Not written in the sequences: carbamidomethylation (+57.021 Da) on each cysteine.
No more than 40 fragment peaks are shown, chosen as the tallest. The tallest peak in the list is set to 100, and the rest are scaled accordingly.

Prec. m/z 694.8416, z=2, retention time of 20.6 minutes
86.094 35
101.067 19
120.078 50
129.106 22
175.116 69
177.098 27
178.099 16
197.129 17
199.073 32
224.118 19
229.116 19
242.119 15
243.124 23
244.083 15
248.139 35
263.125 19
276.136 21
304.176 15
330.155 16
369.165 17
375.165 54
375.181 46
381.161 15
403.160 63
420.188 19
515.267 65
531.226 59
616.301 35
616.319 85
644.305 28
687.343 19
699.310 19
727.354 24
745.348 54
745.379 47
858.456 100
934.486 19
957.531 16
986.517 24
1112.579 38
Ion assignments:
175.116 → y1 +R
515.267 → y4 +PNE
616.301 → y5 +T
745.348 → y6 +E
858.456 → y7 +I
986.517 → y8 +Q
199.073 → b2 +(pyro)-QS
403.160 → b4 +GF
531.226 → b5 +Q
644.305 → b6 +I
727.354 → y6-H2O
375.165 → a4
616.319 → a6
248.139 → int. FQ-CO
276.136 → int. FQ
420.188 → int. SGFQ
86.094 → imm L/I
120.078 → imm F
Assignment: (pyro)-QSGFQIETPNER
Confidence: fairly high, 90%
Other contenders: none
Mods: cyclisation to pyroglutamate on the N-terminus; Formula: C59H89N17O22; Precursor mass error: +22.9 ppm; Share of listed intensity explained: 64%; Cleavages seen: 7 of 11; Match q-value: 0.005; Measured neutral mass: 1387.669 Da

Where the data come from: The sample analysed here came from Schistosoma haematobium. Digested with trypsin. Acquisition instrument: TripleTOF 5600.